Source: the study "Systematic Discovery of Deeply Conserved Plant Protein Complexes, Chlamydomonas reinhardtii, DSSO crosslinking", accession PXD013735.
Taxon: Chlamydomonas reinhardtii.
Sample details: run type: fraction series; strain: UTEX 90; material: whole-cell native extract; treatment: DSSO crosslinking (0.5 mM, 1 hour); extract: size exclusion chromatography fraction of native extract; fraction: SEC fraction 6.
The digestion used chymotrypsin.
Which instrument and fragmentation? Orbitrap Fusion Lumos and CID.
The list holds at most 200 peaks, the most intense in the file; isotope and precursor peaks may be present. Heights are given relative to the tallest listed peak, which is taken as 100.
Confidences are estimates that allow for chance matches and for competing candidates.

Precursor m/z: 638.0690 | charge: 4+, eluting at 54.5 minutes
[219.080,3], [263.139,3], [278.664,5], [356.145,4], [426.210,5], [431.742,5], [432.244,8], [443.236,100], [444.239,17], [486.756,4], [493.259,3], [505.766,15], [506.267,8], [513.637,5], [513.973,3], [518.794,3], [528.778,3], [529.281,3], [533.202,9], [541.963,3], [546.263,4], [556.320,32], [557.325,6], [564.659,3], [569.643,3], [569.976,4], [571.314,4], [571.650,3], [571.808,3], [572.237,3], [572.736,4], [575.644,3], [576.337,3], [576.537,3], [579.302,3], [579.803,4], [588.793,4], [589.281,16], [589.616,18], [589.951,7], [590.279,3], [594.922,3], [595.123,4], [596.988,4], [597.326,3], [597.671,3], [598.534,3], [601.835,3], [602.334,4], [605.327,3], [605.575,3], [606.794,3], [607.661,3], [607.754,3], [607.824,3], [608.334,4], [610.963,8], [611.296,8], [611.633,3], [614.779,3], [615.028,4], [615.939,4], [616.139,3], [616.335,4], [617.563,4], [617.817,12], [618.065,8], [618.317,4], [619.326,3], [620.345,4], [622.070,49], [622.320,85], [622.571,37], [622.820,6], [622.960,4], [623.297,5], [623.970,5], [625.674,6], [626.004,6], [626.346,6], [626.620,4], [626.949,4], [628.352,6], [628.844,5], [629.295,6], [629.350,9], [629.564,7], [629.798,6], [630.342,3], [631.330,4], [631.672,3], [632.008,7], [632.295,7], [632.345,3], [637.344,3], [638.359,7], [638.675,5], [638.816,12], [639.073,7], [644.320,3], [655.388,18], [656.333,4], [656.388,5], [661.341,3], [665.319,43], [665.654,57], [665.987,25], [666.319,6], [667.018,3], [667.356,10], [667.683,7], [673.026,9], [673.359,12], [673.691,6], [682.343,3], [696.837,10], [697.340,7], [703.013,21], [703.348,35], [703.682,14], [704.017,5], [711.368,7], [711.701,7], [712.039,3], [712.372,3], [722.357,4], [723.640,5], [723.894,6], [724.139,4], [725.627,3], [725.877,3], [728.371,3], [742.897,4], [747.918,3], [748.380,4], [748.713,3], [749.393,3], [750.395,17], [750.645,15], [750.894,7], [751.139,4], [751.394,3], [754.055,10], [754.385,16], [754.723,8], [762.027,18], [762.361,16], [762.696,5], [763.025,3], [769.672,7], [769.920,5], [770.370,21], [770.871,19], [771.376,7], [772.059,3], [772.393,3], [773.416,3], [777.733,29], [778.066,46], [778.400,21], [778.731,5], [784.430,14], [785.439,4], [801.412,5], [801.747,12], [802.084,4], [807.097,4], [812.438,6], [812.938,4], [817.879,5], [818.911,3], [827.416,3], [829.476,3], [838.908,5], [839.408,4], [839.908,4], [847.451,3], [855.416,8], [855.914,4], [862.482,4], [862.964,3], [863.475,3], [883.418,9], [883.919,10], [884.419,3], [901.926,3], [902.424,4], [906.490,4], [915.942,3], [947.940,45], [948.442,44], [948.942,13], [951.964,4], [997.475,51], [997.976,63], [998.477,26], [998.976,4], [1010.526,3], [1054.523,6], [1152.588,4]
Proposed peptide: M(ox)AAQDQPHERLVFPEEVLPRGN
Probability: 99%
Modifications: oxidation on M1 | Precursor error: -0.9 ppm | Backbone bonds with an ion: 13 of 21 | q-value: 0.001 | Protein: Photosystem II D2 protein (psbD, P06007) | Protein positions: 329-350 | Measured neutral mass: 2548.247 Da | Peptide ends: one end was not made by the enzyme
Peaks accounted for:
443.236	y4
556.320	y5
278.664	y5++
655.388	y6
784.430	y7
1010.526	y9
505.766	y9++
579.302	y10++
630.342	y16+++
673.026	y17+++
711.368	y18+++
754.055	y19+++
777.733	y20+++
801.412	y21+++
219.080	b2
533.202	b5
696.837	b12++
770.370	b13++
546.263	b14+++
883.418	b15++
589.281	b15+++
947.940	b16++
632.295	b16+++
997.475	b17++
665.319	b17+++
703.013	b18+++
426.210	y4-NH3
622.070	parent-CH4SO++++
356.145	internal PEE
444.239	y4 M+1
506.267	y9++ M+1
557.325	y5 M+1
579.803	y10++ M+1
589.616	b15+++ M+1
589.951	b15+++ M+2
622.320	parent-CH4SO++++ M+1
622.571	parent-CH4SO++++ M+2
622.820	parent-CH4SO++++ M+3
656.388	y6 M+1
665.654	b17+++ M+1
665.987	b17+++ M+2
666.319	b17+++ M+3
673.359	y17+++ M+1
673.691	y17+++ M+2
697.340	b12++ M+1
703.348	b18+++ M+1
703.682	b18+++ M+2
704.017	b18+++ M+3
711.701	y18+++ M+1
712.039	y18+++ M+2
712.372	y18+++ M+3
754.385	y19+++ M+1
754.723	y19+++ M+2
770.871	b13++ M+1
771.376	b13++ M+2
778.066	y20+++ M+1
778.400	y20+++ M+2
778.731	y20+++ M+3
785.439	y7 M+1
801.747	y21+++ M+1
802.084	y21+++ M+2
883.919	b15++ M+1
884.419	b15++ M+2
948.442	b16++ M+1
948.942	b16++ M+2
997.976	b17++ M+1
998.477	b17++ M+2
998.976	b17++ M+3